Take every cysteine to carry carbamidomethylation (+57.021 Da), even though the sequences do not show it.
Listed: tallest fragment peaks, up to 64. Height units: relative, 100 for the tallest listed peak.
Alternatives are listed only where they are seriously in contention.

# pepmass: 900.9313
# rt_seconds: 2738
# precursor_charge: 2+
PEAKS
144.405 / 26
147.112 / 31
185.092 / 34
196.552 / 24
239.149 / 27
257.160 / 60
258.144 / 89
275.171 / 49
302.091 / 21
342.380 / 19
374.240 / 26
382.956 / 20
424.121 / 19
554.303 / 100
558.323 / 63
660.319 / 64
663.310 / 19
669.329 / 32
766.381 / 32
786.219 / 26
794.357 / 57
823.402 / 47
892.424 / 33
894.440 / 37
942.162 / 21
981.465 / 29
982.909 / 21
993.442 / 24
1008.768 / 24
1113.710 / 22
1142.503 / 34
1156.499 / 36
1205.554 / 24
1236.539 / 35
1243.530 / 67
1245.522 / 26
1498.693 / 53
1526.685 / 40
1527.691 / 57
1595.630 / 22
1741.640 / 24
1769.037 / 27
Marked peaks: 147.112 is y1; 257.160 is y2-H2O; 258.144 is y2-NH3; 275.171 is y2; 374.240 is y3; 558.323 is y5; 892.424 is prec-NH3 2+; 993.442 is b9; 1156.499 is b10; 1243.530 is b11; 1498.693 is a14; 1526.685 is b14; 1527.691 is b14 iso1
Candidate sequences:
#1 FAGPYDRGEYSPSVQK (probable, 90%)
PTMs: none | Chemical formula: C81H117N21O26 | Calculated monoisotopic mass: 1799.8479 Da | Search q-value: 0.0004 | From protein: Uricase (uox, A0A671YRD6) | Location: 217-232 | Species: Sparus aurata | Precursor neutral mass: 1799.848 Da | Residues the ladder does not order: F1-E9, P12-S13

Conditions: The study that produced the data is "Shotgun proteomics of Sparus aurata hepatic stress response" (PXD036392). The material is from Sparus aurata. The sample: material: liver; trial: overcrowding; time: 54 days. Protease used: trypsin. Instrument = Q Exactive.